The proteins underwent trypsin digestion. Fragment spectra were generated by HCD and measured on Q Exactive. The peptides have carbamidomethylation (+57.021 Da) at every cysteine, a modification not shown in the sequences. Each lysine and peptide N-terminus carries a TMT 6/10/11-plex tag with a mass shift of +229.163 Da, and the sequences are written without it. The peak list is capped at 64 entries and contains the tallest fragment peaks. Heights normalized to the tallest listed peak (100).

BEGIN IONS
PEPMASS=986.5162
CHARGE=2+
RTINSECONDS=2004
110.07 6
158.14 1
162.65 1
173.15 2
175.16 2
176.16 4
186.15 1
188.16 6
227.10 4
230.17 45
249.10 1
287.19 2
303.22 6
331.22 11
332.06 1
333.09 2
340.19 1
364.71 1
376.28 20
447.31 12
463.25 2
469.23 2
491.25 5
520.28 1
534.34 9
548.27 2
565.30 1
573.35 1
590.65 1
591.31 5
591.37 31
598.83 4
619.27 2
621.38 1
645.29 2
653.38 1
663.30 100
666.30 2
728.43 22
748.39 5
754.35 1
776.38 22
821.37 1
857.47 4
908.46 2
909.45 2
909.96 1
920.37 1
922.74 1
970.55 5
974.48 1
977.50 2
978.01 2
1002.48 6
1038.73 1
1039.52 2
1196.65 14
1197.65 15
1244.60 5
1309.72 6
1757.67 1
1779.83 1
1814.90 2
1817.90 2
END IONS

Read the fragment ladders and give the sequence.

The precursor ion at m/z 986.5162 carries charge 2+, so its neutral mass is 1971.018 Da.

y series, read from the C-terminus, beginning at water plus a proton (19.018):
y1 376.28: +357.26 = K(+229.16)
y2 447.31: +71.03 = A
y3 534.34: +87.03 = S
y4 591.37: +57.03 = G
y5 728.43: +137.06 = H
y6 857.47: +129.04 = E
y7 970.55: +113.08 = L/I
y9 1196.65: +226.10 = a gap that may be E + P (this step gives no order)
y10 1309.72: +113.07 = L/I
From the last y ion to the intact peptide (MH+): 662.31 = a gap of unknown composition

The b series goes from the N-terminus, and its starting value is a proton (1.007):
b1 331.22: +330.21 = T with the terminal +229.16
b2 491.25: +160.03 = C(+57.02)
b3 548.27: +57.02 = G
b4 663.30: +115.03 = D
b5 776.38: +113.08 = L/I
b7 1002.48: +226.10 = a gap that may be E + P (this step gives no order)
b9 1244.60: +242.12 = a gap that may be E + L/I, or N + Q (this step gives no order)

From these steps alone: TCGDL[gap 226.10]LEHGSAK. Read L as L or I.

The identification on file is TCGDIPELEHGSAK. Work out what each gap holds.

PE accounts for the 226.10 gap (calc. 226.095).
The peptide's calculated mass is 1971.014 Da.

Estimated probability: 99%
Ions assigned: 663.30 b4; 230.17 cleaved tag; 591.37 y4; 776.38 b5; 728.43 y5; 376.28 y1; 1197.65 y9+i; 1196.65 y9; 447.31 y2; 331.22 b1; 534.34 y3; 1309.72 y10; 303.22 a1; 1002.48 b7; 110.07 imm(H); 970.55 y7; 748.39 a5; 491.25 b2; 1244.60 b9; 227.10 internal-PE; 598.83 y9^2; 857.47 y6; 978.01 precursor-17^2; 463.25 a2; 548.27 b3; 469.23 internal-PELE; 333.09 internal-CGD; 645.29 b4-18; 977.50 precursor-18^2; 974.48 a7; 754.35 b12-18^2; 340.19 internal-IPE; 573.35 y4-18; 520.28 a3